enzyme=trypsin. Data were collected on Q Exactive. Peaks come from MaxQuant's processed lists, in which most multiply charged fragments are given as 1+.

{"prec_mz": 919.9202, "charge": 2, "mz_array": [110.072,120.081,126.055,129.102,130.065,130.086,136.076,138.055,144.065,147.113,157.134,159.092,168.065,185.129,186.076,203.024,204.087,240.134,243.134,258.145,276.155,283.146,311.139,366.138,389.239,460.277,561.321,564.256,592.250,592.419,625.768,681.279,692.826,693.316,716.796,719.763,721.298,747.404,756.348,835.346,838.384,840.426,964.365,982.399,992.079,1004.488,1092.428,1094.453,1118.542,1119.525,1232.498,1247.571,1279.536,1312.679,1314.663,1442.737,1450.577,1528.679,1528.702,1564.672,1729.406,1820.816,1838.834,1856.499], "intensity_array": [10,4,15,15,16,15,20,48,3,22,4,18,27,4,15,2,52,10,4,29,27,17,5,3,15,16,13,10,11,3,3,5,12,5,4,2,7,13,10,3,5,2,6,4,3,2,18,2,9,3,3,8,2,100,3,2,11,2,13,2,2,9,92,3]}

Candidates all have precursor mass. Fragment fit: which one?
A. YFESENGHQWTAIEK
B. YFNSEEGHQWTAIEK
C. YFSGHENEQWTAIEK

C - YFSGHENEQWTAIEK.

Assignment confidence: 99%
Fragment assignments: {"imm(H)": 110.072, "imm(F)": 120.081, "y(1)-18": 129.102, "y(1)-17": 130.086, "imm(Y)": 136.076, "y(1)": 147.113, "AI-28 internal": 157.134, "imm(W)": 159.092, "AI internal": 185.129, "IE internal": 243.134, "y(2)-18": 258.145, "y(2)": 276.155, "a(2)": 283.146, "b(2)": 311.139, "y(3)": 389.239, "y(4)": 460.277, "y(5)": 561.321, "a(5)": 564.256, "b(5)": 592.250, "b(11)-18^2": 681.279, "y(11)^2": 692.826, "b(12)-18^2": 716.796, "b(6)": 721.298, "y(6)": 747.404, "y(13)-17^2": 756.348, "b(7)": 835.346, "y(14)^2": 838.384, "b(8)": 964.365, "y(8)": 1004.488, "b(9)": 1092.428, "y(9)": 1118.542, "y(10)": 1247.571, "b(12)": 1450.577, "y(13)": 1528.702, "parent": 1838.834}